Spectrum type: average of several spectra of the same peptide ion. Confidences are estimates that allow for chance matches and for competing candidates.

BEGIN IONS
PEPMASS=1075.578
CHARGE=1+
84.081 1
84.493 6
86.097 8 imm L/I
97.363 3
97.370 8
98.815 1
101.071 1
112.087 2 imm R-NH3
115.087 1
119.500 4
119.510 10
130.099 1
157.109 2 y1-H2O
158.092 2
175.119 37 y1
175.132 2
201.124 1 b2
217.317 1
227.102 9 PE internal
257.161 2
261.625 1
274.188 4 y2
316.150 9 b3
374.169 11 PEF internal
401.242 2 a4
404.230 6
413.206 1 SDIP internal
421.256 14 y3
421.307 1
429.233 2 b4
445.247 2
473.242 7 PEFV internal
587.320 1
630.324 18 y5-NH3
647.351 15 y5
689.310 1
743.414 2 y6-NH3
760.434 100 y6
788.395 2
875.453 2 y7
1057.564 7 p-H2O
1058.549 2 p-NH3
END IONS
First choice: ISDIPEFVR 0.99
Mods: none; Monoisotopic mass: 1074.5710 Da

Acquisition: Material from Escherichia coli was analysed. MS2 fragmentation method: HCD.